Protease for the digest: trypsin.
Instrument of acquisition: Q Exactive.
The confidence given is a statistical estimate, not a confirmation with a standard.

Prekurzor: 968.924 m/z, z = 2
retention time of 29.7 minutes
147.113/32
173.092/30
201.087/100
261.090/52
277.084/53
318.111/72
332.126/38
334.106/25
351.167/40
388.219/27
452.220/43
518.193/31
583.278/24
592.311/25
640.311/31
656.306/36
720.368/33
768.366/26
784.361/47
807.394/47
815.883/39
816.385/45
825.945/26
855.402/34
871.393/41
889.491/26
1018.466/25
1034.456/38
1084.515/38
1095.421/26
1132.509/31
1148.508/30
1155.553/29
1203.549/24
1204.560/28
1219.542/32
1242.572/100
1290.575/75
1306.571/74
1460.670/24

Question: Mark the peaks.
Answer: y1 at 147.11, a2 at 173.09, b2 at 201.09, MEG internal at 318.11, b3 at 332.13, y3 at 351.17, y4-CH4SO at 388.22, y4 at 452.22, b5 at 518.19, y6-CH4SO at 592.31, y6 at 656.31, y8-CH4SO at 720.37, y8 at 784.36, y9-CH4SO at 807.39, y9 at 871.39, y10 at 1034.46, y11 at 1148.51, y12 at 1219.54, y13-CH4SO at 1242.57, y13 at 1306.57

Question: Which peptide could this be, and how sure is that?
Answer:
1. AEMEGISANYSGAGFTGM(ox)K: 99%

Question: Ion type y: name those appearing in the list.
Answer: y1, y3, y4, y6, y8, y9, y10, y11, y12 and y13.

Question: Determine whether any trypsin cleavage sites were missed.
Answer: It has none.

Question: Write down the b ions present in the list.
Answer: b2, b3 and b5.

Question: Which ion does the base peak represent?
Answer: m/z 201.087 is identified as b2, representing the first 2 residues (AE), charge 1+.